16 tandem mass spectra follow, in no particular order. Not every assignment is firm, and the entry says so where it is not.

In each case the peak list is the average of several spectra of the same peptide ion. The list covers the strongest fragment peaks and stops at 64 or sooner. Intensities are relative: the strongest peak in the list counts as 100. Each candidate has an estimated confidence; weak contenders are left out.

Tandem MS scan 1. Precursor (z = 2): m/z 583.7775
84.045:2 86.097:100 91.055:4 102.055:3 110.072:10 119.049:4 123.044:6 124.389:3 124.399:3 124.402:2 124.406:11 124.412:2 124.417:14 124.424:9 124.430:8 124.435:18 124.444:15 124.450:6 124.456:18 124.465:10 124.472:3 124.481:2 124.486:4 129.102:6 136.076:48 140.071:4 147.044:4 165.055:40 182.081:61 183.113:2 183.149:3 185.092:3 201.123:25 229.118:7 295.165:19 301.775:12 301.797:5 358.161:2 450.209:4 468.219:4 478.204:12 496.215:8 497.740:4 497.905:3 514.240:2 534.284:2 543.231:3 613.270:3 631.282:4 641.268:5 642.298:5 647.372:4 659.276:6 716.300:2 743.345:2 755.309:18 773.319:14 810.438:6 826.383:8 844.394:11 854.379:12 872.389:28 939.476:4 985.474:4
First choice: ETGAHYGGVLY, 99%
Annotated peaks: {"84.045": "immonium E-H2O", "86.097": "immonium L/I", "102.055": "a1", "110.072": "immonium H", "136.076": "immonium Y", "182.081": "y1", "295.165": "y2", "468.219": "a5", "478.204": "b5-H2O", "496.215": "b5", "631.282": "a6", "641.268": "b6-H2O", "659.276": "b6", "716.300": "b7", "755.309": "b8-H2O", "773.319": "b8", "844.394": "a9", "854.379": "b9-H2O", "872.389": "b9", "985.474": "b10"}

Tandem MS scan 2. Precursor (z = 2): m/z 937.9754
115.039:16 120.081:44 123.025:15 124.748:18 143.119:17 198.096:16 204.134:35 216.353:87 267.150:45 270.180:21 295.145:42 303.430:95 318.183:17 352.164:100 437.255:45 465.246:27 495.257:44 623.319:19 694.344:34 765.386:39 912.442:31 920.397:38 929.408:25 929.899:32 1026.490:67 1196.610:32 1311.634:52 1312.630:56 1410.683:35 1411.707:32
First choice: FFGLVDGLNFAAQYQGK, 99%
Annotated peaks: {"120.081": "immonium F", "204.134": "y2", "267.150": "a2", "270.180": "internal GLV", "295.145": "b2", "318.183": "internal FGL", "352.164": "b3", "437.255": "a4", "465.246": "b4", "495.257": "y4", "623.319": "y5", "694.344": "y6", "765.386": "y7", "912.442": "y8", "1026.490": "y9", "1196.610": "y11", "1311.634": "y12", "1312.630": "y12 M+1", "1410.683": "y13", "1411.707": "y13 M+1"}

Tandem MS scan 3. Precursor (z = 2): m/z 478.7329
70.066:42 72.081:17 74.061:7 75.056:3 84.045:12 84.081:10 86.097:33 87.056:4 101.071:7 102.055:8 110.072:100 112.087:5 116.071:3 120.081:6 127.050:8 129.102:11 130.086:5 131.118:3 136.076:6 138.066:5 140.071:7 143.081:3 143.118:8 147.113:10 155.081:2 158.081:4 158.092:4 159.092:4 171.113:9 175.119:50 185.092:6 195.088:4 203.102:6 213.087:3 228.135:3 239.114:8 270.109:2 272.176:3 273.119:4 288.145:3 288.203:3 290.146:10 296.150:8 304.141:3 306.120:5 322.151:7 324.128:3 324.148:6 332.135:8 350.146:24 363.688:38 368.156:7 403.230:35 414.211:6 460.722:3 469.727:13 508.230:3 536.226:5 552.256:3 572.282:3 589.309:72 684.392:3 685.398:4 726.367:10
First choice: ETHWLDR, 99%
Annotated peaks: {"74.061": "immonium T", "84.045": "immonium E-H2O", "86.097": "immonium L/I", "102.055": "a1", "110.072": "immonium H", "112.087": "immonium R-NH3", "158.092": "y1-NH3", "159.092": "immonium W", "175.119": "y1", "203.102": "a2", "213.087": "b2-H2O", "239.114": "internal TH", "273.119": "y2-NH3", "290.146": "y2", "296.150": "internal HW-CO", "324.148": "internal HW", "350.146": "b3-H2O", "363.688": "y5 2+", "368.156": "b3", "403.230": "y3", "414.211": "y6 2+", "469.727": "precursor-H2O 2+", "536.226": "b4-H2O", "552.256": "internal HWLD", "572.282": "y4-NH3", "589.309": "y4", "726.367": "y5"}

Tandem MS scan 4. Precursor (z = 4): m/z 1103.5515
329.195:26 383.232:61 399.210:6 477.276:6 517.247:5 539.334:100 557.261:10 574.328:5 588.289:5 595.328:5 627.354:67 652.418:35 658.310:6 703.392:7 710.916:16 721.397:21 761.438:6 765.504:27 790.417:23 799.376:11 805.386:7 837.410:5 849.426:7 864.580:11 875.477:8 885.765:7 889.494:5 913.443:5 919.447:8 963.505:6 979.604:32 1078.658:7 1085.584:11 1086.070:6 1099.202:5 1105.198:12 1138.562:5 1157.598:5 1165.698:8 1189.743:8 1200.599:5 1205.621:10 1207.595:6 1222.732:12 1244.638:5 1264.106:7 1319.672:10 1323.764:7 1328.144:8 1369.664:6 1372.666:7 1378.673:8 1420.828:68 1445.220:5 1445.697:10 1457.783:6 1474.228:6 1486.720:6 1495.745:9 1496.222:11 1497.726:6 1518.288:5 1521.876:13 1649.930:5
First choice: FSPNAANSDFTATN[Deamidated]IHVTSHGTEFTLQTPTGSVDVLLPLPGR, 45%; or FSPNAAN[Deamidated]SDFTATNIHVTSHGTEFTLQTPTGSVDVLLPLPGR, 45%
These differ only in where the modification sits.
Annotated peaks for the first candidate: {"329.195": "y3", "517.247": "b5", "539.334": "y5", "557.261": "internal PTGSVD", "588.289": "b6", "652.418": "y6", "710.916": "y14 2+", "761.438": "y15 2+", "765.504": "y7", "864.580": "y8", "979.604": "y9", "1078.658": "y10", "1165.698": "y11", "1222.732": "y12", "1323.764": "y13", "1372.666": "b26-H2O 2+", "1420.828": "y14", "1445.697": "b27 2+", "1496.222": "b28 2+", "1521.876": "y15", "1649.930": "y16"}

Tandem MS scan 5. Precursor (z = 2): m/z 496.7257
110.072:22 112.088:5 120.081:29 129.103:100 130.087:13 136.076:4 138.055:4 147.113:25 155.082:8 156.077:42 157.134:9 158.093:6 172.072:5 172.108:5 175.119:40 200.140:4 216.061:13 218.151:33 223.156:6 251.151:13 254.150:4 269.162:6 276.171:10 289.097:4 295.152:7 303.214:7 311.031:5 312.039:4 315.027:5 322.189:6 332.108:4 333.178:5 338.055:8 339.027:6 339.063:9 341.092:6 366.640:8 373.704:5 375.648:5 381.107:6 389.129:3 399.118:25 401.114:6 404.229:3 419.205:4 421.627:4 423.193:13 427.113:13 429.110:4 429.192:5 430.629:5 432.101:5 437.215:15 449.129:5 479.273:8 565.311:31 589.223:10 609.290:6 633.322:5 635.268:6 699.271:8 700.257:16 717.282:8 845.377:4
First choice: FKQC[Carbamidomethyl]C[Carbamidomethyl]LH, 99%
Annotated peaks: {"110.072": "immonium H", "120.081": "immonium F", "156.077": "y1", "251.151": "y2-H2O", "269.162": "y2", "276.171": "b2", "404.229": "b3", "423.193": "y6 2+", "429.192": "y3", "449.129": "internal QC[Carbamidomethyl]C[Carbamidomethyl]", "589.223": "y4", "700.257": "y5-NH3", "717.282": "y5", "845.377": "y6"}

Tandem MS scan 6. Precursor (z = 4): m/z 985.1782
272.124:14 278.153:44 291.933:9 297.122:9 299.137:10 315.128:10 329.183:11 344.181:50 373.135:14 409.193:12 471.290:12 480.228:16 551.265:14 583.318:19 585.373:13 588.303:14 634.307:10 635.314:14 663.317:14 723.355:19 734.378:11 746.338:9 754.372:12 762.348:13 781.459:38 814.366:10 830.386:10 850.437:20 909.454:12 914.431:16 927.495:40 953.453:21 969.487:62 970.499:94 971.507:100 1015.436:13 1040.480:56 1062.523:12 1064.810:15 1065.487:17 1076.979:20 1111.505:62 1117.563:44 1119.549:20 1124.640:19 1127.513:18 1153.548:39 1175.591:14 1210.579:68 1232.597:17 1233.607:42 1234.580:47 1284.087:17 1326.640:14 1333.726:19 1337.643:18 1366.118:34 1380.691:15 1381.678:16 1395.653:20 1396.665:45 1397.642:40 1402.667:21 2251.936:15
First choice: GDVN[Deamidated]EETFN[Deamidated]EAYMMHTTTSPHYGIVASTETAAAMMK, 90%
Annotated peaks: {"272.124": "b3", "278.153": "y2", "409.193": "y3", "480.228": "y4", "551.265": "y5", "723.355": "y7", "953.453": "y9", "1040.480": "y10", "1064.810": "y29 3+", "1111.505": "y11", "1210.579": "y12", "1284.087": "y24 2+", "1380.691": "y14", "1381.678": "y14 M+1"}

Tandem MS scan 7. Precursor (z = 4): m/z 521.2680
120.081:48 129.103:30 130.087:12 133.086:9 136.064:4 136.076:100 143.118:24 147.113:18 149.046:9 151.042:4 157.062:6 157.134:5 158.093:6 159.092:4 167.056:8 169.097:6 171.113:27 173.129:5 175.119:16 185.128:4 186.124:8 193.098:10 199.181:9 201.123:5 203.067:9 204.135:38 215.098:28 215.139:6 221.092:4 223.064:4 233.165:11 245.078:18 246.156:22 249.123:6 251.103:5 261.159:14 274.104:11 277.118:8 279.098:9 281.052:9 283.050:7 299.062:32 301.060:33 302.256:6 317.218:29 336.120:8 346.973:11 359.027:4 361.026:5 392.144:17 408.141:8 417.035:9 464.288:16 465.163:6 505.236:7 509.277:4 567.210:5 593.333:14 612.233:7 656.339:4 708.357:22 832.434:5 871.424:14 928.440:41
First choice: GELQELSQRLGYDEFLGK, 98%
Annotated peaks: {"120.081": "immonium F", "129.103": "y1-H2O", "130.087": "y1-NH3", "136.076": "immonium Y", "147.113": "y1", "186.124": "y2-H2O", "204.135": "y2", "317.218": "y3", "336.120": "internal GYD", "392.144": "internal DEF", "408.141": "internal YDE", "464.288": "y4", "465.163": "internal GYDE", "505.236": "internal DEFL", "509.277": "y13 3+", "593.333": "y5", "708.357": "y6", "871.424": "y7", "928.440": "y8"}

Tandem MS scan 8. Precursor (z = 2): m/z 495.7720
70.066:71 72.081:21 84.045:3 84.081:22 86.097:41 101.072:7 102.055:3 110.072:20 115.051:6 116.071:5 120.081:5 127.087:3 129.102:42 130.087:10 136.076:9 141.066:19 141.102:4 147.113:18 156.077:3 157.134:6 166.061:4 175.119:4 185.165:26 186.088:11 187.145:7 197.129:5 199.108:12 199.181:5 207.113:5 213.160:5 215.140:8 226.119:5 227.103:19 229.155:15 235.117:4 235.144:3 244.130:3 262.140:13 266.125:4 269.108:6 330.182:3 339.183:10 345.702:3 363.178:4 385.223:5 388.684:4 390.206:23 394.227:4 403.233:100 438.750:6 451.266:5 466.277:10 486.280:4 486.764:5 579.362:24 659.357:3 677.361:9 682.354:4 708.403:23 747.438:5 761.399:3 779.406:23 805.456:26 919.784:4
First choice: GGAPEIYRK, 99%
Annotated peaks: {"70.066": "immonium P", "84.045": "immonium E-H2O", "84.081": "immonium K-NH3", "86.097": "immonium L/I", "102.055": "immonium E", "115.051": "b2", "129.102": "y1-H2O", "130.087": "y1-NH3", "136.076": "immonium Y", "147.113": "y1", "186.088": "b3", "199.108": "internal PE-CO", "226.119": "internal GAP", "227.103": "internal PE", "345.702": "y5-H2O 2+", "394.227": "y6-H2O 2+", "403.233": "y6 2+", "438.750": "y7 2+", "466.277": "y3", "486.764": "precursor-H2O 2+", "579.362": "y4", "659.357": "internal PEIYR", "708.403": "y5", "805.456": "y6"}

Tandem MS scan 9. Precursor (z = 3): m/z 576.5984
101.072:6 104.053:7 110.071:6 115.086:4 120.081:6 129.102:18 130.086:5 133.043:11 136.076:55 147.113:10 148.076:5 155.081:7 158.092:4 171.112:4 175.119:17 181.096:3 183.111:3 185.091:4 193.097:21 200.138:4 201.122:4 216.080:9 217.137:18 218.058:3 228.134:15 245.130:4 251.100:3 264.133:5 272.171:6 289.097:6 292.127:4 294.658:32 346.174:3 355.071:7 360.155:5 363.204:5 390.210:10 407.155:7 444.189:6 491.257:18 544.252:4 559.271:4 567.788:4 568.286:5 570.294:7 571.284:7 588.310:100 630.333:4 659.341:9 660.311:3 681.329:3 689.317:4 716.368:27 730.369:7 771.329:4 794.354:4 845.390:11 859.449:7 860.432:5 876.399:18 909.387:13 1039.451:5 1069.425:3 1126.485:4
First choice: GGLYGGPSYC[Carbamidomethyl]GAPTSQR, 99%
Annotated peaks: {"101.072": "immonium Q", "133.043": "immonium C(cam)", "136.076": "immonium Y", "155.081": "internal GP", "158.092": "y1-NH3", "171.112": "internal GL", "175.119": "y1", "185.091": "internal PS", "200.138": "a3", "218.058": "internal C[Carbamidomethyl]G", "228.134": "b3", "251.100": "internal SY", "289.097": "internal C[Carbamidomethyl]GA", "294.658": "y5 2+", "390.210": "y3", "491.257": "y4", "570.294": "y5-H2O", "571.284": "y5-NH3", "588.310": "y5", "659.341": "y6", "689.317": "b8", "716.368": "y7", "876.399": "y8", "1039.451": "y9", "1126.485": "y10"}

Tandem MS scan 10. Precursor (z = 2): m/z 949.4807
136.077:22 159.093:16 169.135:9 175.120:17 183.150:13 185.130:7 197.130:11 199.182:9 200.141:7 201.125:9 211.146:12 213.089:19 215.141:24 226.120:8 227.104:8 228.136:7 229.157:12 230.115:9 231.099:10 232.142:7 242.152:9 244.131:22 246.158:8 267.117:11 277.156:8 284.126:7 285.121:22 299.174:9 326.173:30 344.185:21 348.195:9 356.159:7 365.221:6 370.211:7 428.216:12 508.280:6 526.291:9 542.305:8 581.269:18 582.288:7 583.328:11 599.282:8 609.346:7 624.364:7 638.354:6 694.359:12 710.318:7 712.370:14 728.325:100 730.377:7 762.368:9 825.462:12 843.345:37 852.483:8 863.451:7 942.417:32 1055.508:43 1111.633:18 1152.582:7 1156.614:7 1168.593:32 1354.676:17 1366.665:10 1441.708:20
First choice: ETILSWLLVDPSSTAHE, 99%
Annotated peaks: {"159.093": "immonium W", "197.130": "internal TI-H2O", "201.125": "internal LS", "213.089": "b2-H2O", "215.141": "internal TI", "231.099": "b2", "285.121": "y2", "326.173": "b3-H2O", "344.185": "b3", "356.159": "y3", "526.291": "b5-H2O", "581.269": "internal PSSTAH", "710.318": "y7-H2O", "712.370": "b6-H2O", "728.325": "y7", "730.377": "b6", "825.462": "b7-H2O", "843.345": "y8", "942.417": "y9", "1055.508": "y10", "1168.593": "y11", "1354.676": "y12"}

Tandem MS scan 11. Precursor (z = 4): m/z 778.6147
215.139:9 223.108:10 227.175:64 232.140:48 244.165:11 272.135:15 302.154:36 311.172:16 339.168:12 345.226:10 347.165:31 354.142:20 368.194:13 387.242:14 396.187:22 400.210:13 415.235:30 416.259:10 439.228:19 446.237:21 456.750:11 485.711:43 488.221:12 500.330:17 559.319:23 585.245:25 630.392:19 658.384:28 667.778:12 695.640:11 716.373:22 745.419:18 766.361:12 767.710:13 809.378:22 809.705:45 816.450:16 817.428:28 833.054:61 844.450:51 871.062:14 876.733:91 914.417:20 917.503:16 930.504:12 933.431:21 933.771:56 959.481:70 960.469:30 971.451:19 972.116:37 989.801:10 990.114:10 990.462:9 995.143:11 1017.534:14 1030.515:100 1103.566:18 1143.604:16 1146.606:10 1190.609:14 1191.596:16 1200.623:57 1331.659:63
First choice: GAANGLMAEVLESHIRETFDRNDC[Carbamidomethyl]YSR, 90%
Annotated peaks: {"302.154": "internal GLM", "354.142": "b5-NH3", "485.711": "y7 2+", "585.245": "y4", "695.640": "y16 3+", "766.361": "y18 3+", "809.378": "y19 3+", "809.705": "y19 3+ M+1", "833.054": "y20 3+", "876.733": "y21 3+", "933.431": "y23 3+", "933.771": "y23 3+ M+1", "971.451": "y24 3+", "995.143": "y25 3+"}

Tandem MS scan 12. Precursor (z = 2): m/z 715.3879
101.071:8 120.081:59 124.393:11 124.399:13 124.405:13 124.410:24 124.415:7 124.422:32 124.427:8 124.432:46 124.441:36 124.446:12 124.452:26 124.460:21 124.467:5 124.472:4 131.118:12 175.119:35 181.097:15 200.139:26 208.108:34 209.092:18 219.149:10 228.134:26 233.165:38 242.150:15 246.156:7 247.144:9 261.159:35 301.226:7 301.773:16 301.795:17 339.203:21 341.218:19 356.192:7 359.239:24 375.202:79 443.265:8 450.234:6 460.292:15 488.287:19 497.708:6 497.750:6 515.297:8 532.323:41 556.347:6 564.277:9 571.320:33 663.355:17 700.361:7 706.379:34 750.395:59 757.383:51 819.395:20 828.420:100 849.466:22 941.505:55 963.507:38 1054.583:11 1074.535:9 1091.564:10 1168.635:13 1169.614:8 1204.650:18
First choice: FLN[Deamidated]LIAGEPDIAR, 99%
Annotated peaks: {"120.081": "immonium F", "175.119": "y1", "233.165": "a2", "242.150": "internal IAG", "246.156": "y2", "261.159": "b2", "359.239": "y3", "571.320": "y5", "700.361": "y6", "706.379": "precursor-H2O 2+", "757.383": "y7", "828.420": "y8", "941.505": "y9", "1054.583": "y10", "1169.614": "y11"}
Apparently also in the isolation window: QPLQNVSMPFLR/2 at m/z 715.38, with b3 339.203, y4 532.323, y5 663.355, y6 750.395, y7 849.466, y8 963.507, y9 1091.564, y10 1204.650

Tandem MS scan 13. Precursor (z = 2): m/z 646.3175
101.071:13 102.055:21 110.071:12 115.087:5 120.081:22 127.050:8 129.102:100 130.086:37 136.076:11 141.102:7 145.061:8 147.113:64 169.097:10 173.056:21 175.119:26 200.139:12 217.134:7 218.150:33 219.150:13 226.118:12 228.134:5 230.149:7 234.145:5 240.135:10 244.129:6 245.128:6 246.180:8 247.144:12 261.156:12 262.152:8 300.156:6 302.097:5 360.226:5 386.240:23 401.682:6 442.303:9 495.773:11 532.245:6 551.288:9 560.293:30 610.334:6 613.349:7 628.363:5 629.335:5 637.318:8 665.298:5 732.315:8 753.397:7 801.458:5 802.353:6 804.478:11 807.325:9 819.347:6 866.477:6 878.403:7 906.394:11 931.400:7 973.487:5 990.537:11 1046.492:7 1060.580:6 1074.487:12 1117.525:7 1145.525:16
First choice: GDEGEYRVPAAK, 99%
Annotated peaks: {"102.055": "immonium E", "129.102": "y1-H2O", "130.086": "y1-NH3", "136.076": "immonium Y", "141.102": "internal PA-CO", "145.061": "a2", "147.113": "y1", "169.097": "internal PA", "173.056": "b2", "200.139": "y2-H2O", "218.150": "y2", "240.135": "internal PAA", "302.097": "b3", "386.240": "y4", "495.773": "y9 2+", "551.288": "y10-H2O 2+", "560.293": "y10 2+", "637.318": "precursor-H2O 2+", "804.478": "y7", "807.325": "b7", "878.403": "a8", "906.394": "b8", "990.537": "y9", "1046.492": "a10", "1074.487": "b10", "1117.525": "a11", "1145.525": "b11"}

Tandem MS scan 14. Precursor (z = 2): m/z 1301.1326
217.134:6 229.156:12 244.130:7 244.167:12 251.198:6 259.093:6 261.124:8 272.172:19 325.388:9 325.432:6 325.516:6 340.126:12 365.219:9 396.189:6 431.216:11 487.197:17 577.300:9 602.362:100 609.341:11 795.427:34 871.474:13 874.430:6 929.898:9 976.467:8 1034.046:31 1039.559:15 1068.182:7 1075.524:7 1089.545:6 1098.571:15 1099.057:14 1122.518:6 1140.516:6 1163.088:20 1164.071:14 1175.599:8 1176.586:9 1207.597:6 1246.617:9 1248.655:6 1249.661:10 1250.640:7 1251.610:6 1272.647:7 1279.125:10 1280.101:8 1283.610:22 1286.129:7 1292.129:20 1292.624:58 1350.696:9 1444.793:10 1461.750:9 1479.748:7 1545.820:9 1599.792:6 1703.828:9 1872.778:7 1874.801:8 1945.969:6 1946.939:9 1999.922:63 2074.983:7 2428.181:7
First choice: FEEEGIFNRETGQSFLDNILSR, 90%
Annotated peaks: {"259.093": "internal EE", "602.362": "y5", "1034.046": "y18 2+", "1089.545": "y19-H2O 2+", "1098.571": "y19 2+", "1099.057": "y19 2+ M+1", "1122.518": "b9", "1163.088": "y20 2+", "1175.599": "y10-NH3", "1176.586": "y10-NH3 M+1", "1249.661": "y11", "1251.610": "b10", "1292.129": "precursor-H2O 2+", "1292.624": "precursor-NH3 2+", "1350.696": "y12", "1461.750": "y13-H2O", "1479.748": "y13", "1999.922": "b17"}

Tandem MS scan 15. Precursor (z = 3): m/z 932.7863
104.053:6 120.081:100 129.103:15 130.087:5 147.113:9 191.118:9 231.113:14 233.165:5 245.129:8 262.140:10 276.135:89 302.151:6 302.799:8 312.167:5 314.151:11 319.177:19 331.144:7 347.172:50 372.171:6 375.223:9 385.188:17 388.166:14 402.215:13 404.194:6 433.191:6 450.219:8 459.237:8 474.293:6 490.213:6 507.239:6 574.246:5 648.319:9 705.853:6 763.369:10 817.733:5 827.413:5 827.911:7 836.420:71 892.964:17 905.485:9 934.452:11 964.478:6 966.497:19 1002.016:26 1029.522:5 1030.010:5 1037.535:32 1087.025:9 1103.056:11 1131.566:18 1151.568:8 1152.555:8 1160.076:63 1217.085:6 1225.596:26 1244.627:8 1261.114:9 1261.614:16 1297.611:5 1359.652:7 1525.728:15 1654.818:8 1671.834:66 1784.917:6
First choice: GAFAMGGMAAFIPSKDEERNNQVLDK, 99%
Annotated peaks: {"104.053": "immonium M", "120.081": "immonium F", "129.103": "y1-H2O", "130.087": "y1-NH3", "147.113": "y1", "262.140": "y2", "276.135": "b3", "319.177": "a4", "331.144": "internal GMAA", "347.172": "b4", "375.223": "y3", "474.293": "y4", "574.246": "b7-H2O", "827.413": "y14-H2O 2+", "827.911": "y14-NH3 2+", "836.420": "y14 2+", "892.964": "y15 2+", "966.497": "y16 2+", "1002.016": "y17 2+", "1037.535": "y18 2+", "1103.056": "y19 2+", "1131.566": "y20 2+", "1151.568": "y21-NH3 2+", "1160.076": "y21 2+", "1217.085": "y22-NH3 2+", "1225.596": "y22 2+", "1244.627": "y10", "1261.114": "y23 2+", "1261.614": "y23 2+ M+1", "1359.652": "y11", "1654.818": "y14-NH3", "1671.834": "y14", "1784.917": "y15"}

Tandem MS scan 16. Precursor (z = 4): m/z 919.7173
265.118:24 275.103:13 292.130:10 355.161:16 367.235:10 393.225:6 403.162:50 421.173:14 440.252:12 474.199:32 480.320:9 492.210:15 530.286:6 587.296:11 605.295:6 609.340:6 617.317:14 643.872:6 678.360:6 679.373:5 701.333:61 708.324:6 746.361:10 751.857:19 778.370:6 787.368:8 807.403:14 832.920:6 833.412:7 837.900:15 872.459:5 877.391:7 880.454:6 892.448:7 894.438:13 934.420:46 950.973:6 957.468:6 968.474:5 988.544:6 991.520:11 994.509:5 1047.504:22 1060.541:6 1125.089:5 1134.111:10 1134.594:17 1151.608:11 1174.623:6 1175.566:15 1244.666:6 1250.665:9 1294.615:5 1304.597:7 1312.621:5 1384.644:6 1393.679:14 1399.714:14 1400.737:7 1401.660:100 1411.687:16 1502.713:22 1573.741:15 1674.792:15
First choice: E[Glu->pyro-Glu]YQAIEQLAEHVP[Oxidation]GVLLLTATPEQLGMESHFAR, 55%; or E[Glu->pyro-Glu]YQAIEQLAEH[Oxidation]VPGVLLLTATPEQLGMESHFAR, 40%
These differ only in where the modification sits.
Annotated peaks for the first candidate: {"275.103": "b2", "292.130": "internal YQ", "355.161": "internal PEQ", "393.225": "y3", "403.162": "b3", "474.199": "b4", "530.286": "y4", "617.317": "y5", "701.333": "y12 2+", "746.361": "y6", "751.857": "y13 2+", "778.370": "y14-H2O 2+", "787.368": "y14 2+", "837.900": "y15 2+", "877.391": "y7", "894.438": "y16 2+", "934.420": "y8", "950.973": "y17 2+", "957.468": "b8", "1047.504": "y9", "1134.594": "y31 3+", "1175.566": "y10", "1294.615": "b11", "1304.597": "y11", "1384.644": "y12-NH3", "1393.679": "b12", "1401.660": "y12", "1502.713": "y13", "1573.741": "y14", "1674.792": "y15"}

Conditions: Sample source (organism): Escherichia coli. The spectra were recorded with HCD fragmentation.